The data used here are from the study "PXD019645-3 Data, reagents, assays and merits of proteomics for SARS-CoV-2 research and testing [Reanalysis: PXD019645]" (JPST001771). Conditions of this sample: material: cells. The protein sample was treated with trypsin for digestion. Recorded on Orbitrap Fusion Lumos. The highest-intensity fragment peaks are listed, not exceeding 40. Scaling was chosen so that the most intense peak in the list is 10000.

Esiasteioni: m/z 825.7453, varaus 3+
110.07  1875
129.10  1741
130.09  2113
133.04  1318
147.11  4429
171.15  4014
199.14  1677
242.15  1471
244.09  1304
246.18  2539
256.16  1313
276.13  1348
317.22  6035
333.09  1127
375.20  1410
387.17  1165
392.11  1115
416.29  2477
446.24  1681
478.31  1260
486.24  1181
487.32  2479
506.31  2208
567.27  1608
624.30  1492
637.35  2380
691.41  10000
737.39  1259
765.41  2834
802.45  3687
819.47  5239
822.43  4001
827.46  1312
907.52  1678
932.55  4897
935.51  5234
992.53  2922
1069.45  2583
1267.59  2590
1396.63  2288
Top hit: VVGIHMQGLGC(+57.02)DEM(+15.99)LQGFAVAVK (moderate) / VVGIHMQGIGC(+57.02)DEM(+15.99)LQGFAVAVK (very weak)
The sequence fits with Ile and with Leu.
Fragment annotation for the first candidate:
- immonium H, 110.07
- y1-H2O, 129.10
- y1-NH3, 130.09
- immonium C(cam), 133.04
- y1, 147.11
- a2, 171.15
- b2, 199.14
- LQ internal, 242.15
- y2, 246.18
- b3, 256.16
- GFA internal, 276.13
- y3, 317.22
- GC(+57.02)D internal, 333.09
- GFAV internal, 375.20
- DEM(+15.99) internal, 392.11
- y4, 416.29
- LQGF internal, 446.24
- a5, 478.31
- y5, 487.32
- b5, 506.31
- b6, 637.35
- y7, 691.41
- b7, 765.41
- y8-NH3, 802.45
- y8, 819.47
- b8, 822.43
- a9, 907.52
- y9, 932.55
- b9, 935.51
- b10, 992.53
- b12, 1267.59
- b13, 1396.63